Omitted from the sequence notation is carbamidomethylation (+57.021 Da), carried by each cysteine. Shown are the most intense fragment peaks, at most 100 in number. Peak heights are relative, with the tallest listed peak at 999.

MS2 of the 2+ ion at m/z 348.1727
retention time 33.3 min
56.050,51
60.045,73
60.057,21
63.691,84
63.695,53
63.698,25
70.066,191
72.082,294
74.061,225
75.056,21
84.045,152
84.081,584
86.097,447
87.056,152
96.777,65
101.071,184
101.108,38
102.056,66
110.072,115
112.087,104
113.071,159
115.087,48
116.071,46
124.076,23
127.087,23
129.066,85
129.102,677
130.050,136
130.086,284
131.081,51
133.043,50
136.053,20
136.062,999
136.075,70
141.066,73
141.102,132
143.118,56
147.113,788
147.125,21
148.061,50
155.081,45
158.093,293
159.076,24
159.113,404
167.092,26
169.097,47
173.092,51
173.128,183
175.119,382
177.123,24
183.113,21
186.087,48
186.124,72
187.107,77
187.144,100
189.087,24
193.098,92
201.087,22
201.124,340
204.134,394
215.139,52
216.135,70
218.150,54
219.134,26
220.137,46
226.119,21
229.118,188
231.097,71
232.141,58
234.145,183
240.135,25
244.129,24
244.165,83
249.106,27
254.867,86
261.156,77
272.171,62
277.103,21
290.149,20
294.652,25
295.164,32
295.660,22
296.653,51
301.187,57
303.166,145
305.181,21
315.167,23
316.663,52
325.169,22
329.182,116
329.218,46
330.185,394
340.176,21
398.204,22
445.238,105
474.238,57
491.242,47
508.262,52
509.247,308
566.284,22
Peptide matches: {"SVGM[Oxidation]TGK": 0.98}
Chemical formula: C27H50N8O11S
Intensity explained: 34%
Bonds covered: 5 of 6
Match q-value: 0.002
Stretches of unproven order: S1-V2
Peak labels: 147.113 [y1+]; 129.102 [y1-H2O+]; 84.081 [immonium K-NH3]; 159.113 [a2+]; 204.134 [y2+]; 72.082 [immonium V]; 130.086 [y1-NH3+]; 74.061 [immonium T]; 445.238 [y5-CH4SO+]; 187.107 [b2+]; 60.045 [a1+]; 186.124 [y2-H2O+]; 216.135 [a3+]; 169.097 [b2-H2O+]; 101.108 [immonium K]; 244.129 [b3+]; 305.181 [y3+]; 226.119 [b3-H2O+]

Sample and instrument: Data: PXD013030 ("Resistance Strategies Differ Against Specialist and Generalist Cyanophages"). Conditions of this sample: organism: Synechococcus; treatment: cyanophage infection. Enzyme used for proteolysis: trypsin. Acquired on Q Exactive with HCD.